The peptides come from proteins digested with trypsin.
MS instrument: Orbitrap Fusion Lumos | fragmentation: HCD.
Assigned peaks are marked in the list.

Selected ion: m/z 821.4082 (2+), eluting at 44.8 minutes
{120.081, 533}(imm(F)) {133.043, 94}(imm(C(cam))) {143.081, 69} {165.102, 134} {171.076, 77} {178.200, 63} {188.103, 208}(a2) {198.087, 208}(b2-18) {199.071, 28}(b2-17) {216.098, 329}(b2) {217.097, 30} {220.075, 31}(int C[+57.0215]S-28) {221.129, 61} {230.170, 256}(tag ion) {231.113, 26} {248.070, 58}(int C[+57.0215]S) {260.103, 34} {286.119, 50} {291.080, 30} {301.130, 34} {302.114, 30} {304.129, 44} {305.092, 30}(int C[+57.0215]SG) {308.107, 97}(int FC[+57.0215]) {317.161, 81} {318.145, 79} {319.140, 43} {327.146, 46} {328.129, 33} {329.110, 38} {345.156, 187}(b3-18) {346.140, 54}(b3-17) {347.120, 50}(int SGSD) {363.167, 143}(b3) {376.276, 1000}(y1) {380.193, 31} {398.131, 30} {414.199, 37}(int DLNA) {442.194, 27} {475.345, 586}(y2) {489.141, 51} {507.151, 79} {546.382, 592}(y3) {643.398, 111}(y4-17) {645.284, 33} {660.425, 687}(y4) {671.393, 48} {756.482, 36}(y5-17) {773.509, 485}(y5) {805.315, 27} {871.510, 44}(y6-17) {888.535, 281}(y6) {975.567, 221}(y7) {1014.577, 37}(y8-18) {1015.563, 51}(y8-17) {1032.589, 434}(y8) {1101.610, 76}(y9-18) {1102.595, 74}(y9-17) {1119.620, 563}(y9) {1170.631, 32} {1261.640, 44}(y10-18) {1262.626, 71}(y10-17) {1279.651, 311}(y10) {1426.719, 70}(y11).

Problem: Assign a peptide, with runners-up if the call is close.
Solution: NTFC[+57.0215]SGSDLNAVK[+229.1629] - 0.99

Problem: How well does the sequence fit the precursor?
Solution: Calculation gives m/z 821.4088, hence an error of -0.8 ppm.

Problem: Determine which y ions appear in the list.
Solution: y1, y2, y3, y4, y5, y6, y7, y8, y9, y10 and y11.